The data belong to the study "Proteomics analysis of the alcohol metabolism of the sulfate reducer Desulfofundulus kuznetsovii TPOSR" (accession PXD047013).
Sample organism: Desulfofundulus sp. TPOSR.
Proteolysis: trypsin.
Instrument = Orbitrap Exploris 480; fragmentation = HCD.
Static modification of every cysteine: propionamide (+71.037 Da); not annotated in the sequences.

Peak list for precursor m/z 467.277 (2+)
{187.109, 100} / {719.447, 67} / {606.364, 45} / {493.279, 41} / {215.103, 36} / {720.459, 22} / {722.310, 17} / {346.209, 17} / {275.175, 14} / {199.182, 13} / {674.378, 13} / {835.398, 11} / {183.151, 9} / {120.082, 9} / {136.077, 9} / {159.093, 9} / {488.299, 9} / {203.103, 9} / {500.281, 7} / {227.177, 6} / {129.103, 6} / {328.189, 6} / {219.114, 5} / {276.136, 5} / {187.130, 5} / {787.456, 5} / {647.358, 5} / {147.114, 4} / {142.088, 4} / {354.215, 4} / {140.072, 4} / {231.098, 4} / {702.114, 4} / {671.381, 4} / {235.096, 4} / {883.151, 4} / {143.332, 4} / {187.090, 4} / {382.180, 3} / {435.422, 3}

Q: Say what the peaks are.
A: 120.082 -> imm F, 129.103 -> y1-18, 147.114 -> y1, 187.109 -> a2, 199.182 -> internal LI-28, 215.103 -> b2, 219.114 -> internal FA, 227.177 -> internal LI, 275.175 -> y3, 276.136 -> internal FAG, 328.189 -> b3, 346.209 -> y4, 493.279 -> y5, 606.364 -> y6, 719.447 -> y7

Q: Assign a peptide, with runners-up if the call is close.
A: DVLIFAGAK
Confidence: 99%
Other candidates: none in contention